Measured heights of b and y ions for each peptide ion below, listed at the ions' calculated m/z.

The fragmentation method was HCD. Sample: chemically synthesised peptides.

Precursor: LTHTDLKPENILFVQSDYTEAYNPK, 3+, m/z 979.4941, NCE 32
147.113 | 19 "y1",
215.139 | 14 "b2",
244.166 | 79 "y2",
341.182 | 9 "b6(2+)",
352.198 | 25 "b3",
358.208 | 42 "y3",
453.246 | 11 "b4",
518.277 | 8 "b9(2+)",
521.272 | 30 "y4",
568.273 | 34 "b5",
575.299 | 29 "b10(2+)",
592.309 | 38 "y5",
631.841 | 49 "b11(2+)",
681.357 | 53 "b6",
688.383 | 52 "b12(2+)",
721.352 | 19 "y6",
761.917 | 27 "b13(2+)",
809.452 | 28 "b7",
811.451 | 20 "b14(2+)",
822.399 | 36 "y7",
985.463 | 37 "y8",
1035.547 | 11 "b9",
1100.490 | 37 "y9",
1149.590 | 17 "b10",
1187.521 | 100 "y10",
1208.605 | 12 "b21(2+)",
1262.674 | 22 "b11",
1315.580 | 76 "y11",
1414.649 | 47 "y12",
1522.826 | 13 "b13",
1561.717 | 32 "y13",
1621.895 | 13 "b14",
1674.801 | 10 "y14"

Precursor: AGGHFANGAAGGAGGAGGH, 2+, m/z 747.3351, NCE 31
156.077 | 100 "y1",
213.098 | 29 "y2",
270.120 | 29 "y3",
323.146 | 65 "b4",
341.157 | 14 "y4",
455.200 | 26 "y6",
470.215 | 54 "b5",
526.237 | 11 "y7",
541.252 | 35 "b6",
583.258 | 17 "y8",
640.280 | 46 "y9",
654.795 | 11 "y16(2+)",
655.295 | 31 "b7",
711.317 | 38 "y10",
712.316 | 26 "b8",
783.353 | 26 "b9",
839.375 | 37 "y12",
854.390 | 15 "b10",
953.418 | 41 "y13",
1024.455 | 58 "y14",
1153.513 | 10 "b15",
1171.524 | 30 "y15",
1338.593 | 23 "b18"

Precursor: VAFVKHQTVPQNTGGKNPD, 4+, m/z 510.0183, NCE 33
134.045 | 83 "y1",
171.113 | 66 "b2",
231.098 | 99 "y2",
294.143 | 6 "y6(2+)",
318.181 | 20 "b3",
344.667 | 6 "y7(2+)",
345.140 | 30 "y3",
405.735 | 4 "b7(2+)",
412.568 | 3 "b11(3+)",
417.250 | 4 "b4",
456.259 | 28 "b8(2+)",
473.235 | 8 "y4",
484.265 | 5 "b13(3+)",
505.793 | 28 "b9(2+)",
522.279 | 4 "b15(3+)",
530.257 | 29 "y5",
564.978 | 18 "b16(3+)",
587.278 | 100 "y6",
618.348 | 36 "b11(2+)",
646.666 | 57 "y18(3+)",
675.370 | 16 "b12(2+)",
682.404 | 4 "b6",
688.326 | 14 "y7",
802.369 | 8 "y8",
911.510 | 25 "b8",
1010.578 | 21 "b9"

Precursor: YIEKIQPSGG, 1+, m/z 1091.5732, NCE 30
220.093 | 12 "y3",
277.155 | 37 "b2",
317.146 | 21 "y4",
406.197 | 41 "b3",
445.204 | 17 "y5",
534.292 | 41 "b4",
647.376 | 99 "b5",
686.383 | 15 "y7",
775.435 | 100 "b6",
815.426 | 11 "y8",
872.488 | 7 "b7",
959.520 | 8 "b8"

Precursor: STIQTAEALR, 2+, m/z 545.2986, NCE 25
175.119 | 11 "y1",
189.087 | 24 "b2",
288.203 | 11 "y2",
302.171 | 10 "b3",
359.240 | 11 "y3",
394.717 | 11 "y7(2+)",
430.230 | 9 "b4",
451.259 | 32 "y8(2+)",
488.283 | 18 "y4",
501.783 | 2 "y9(2+)",
531.277 | 5 "b5",
559.320 | 40 "y5",
602.314 | 1 "b6",
660.367 | 100 "y6",
731.357 | 2 "b7",
788.426 | 80 "y7",
901.510 | 21 "y8"

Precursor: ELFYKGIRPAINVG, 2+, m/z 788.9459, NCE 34
175.108 | 7 "y2",
243.134 | 74 "b2",
289.151 | 2 "y3",
390.202 | 25 "b3",
504.287 | 1 "b8(2+)",
512.817 | 4 "y10(2+)",
553.266 | 1 "b4",
570.325 | 6 "y6",
588.332 | 4 "b10(2+)",
594.348 | 3 "y11(2+)",
644.874 | 4 "b11(2+)",
667.883 | 5 "y12(2+)",
701.896 | 14 "b12(2+)",
726.426 | 12 "y7",
738.382 | 2 "b6",
751.430 | 4 "b13(2+)",
839.510 | 10 "y8",
896.531 | 100 "y9",
1007.567 | 11 "b8",
1024.626 | 59 "y10",
1175.657 | 2 "b10",
1187.690 | 44 "y11",
1288.741 | 3 "b11",
1334.758 | 21 "y12",
1402.784 | 6 "b12"

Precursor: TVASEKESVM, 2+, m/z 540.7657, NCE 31
150.058 | 38 "y1",
201.123 | 82 "b2",
249.127 | 6 "y2",
272.160 | 12 "b3",
359.193 | 1 "b4",
416.706 | 1 "b8(2+)",
488.235 | 2 "b5",
593.296 | 8 "y5",
616.330 | 2 "b6",
722.339 | 7 "y6",
745.373 | 5 "b7",
809.371 | 22 "y7",
832.405 | 14 "b8",
880.408 | 100 "y8",
931.473 | 7 "b9",
979.477 | 1 "y9"

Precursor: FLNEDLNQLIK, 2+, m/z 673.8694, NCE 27
147.113 | 13 "y1",
260.197 | 8 "y2",
261.160 | 34 "b2",
373.281 | 5 "y3",
375.203 | 12 "b3",
501.340 | 5 "y4",
504.245 | 5 "b4",
543.793 | 12 "y9(2+)",
600.335 | 7 "y10(2+)",
615.382 | 15 "y5",
619.272 | 4 "b5",
728.466 | 15 "y6",
732.356 | 2 "b6",
843.493 | 33 "y7",
972.536 | 27 "y8",
974.458 | 2 "b8",
1086.579 | 100 "y9",
1199.663 | 6 "y10",
1200.626 | 4 "b10"